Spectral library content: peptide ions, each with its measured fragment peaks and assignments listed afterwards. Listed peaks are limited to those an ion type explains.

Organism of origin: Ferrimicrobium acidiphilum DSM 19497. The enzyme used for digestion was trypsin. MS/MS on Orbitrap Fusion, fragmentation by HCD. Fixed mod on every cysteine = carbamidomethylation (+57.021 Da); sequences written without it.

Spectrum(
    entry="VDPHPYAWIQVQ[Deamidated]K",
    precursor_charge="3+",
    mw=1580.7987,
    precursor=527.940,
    mass=[136.075, 147.112, 159.091, 187.107, 207.123, 215.103, 235.119, 276.155, 350.147, 375.222, 486.259, 503.283, 566.272, 567.304, 616.367, 635.833, 675.852, 684.360, 741.873, 742.377, 752.355, 780.370, 802.446, 873.483, 966.451, 1133.599],
    h=[3, 3, 7, 21, 5, 24, 63, 5, 7, 9, 7, 17, 7, 11, 17, 20, 4, 49, 9, 10, 5, 11, 8, 11, 9, 100],
    label=["imm(Y)", "y1", "imm(W)", "a2", "int PH-CO", "b2", "int PH", "y2", "int DPH", "y3", "y4-NH3", "y4", "int PHPYA", "y9++", "y5", "y10++", "y11-NH3++", "y11++", "y12++", "y12++ iso1", "int PHPYAW", "b7", "y6", "y7", "b8", "y9"]
)
Match probability: 99%

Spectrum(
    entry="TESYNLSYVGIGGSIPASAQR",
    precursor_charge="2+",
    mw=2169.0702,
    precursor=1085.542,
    mass=[231.097, 461.251, 629.338, 691.302, 708.321, 777.352, 829.448, 886.470, 940.397, 943.497, 958.416, 1056.582, 1096.504, 1113.602, 1212.668, 1375.731, 1462.764, 1575.840, 1689.881],
    h=[5, 6, 62, 5, 7, 5, 8, 19, 6, 77, 6, 14, 6, 100, 45, 30, 48, 10, 9],
    label=["b2", "y4", "y6", "b6-NH3", "b6", "b7-H2O", "y8", "y9", "b8-H2O", "y10", "b8", "y11", "b10-H2O", "y12", "y13", "y14", "y15", "y16", "y17"]
)
Match probability: 99%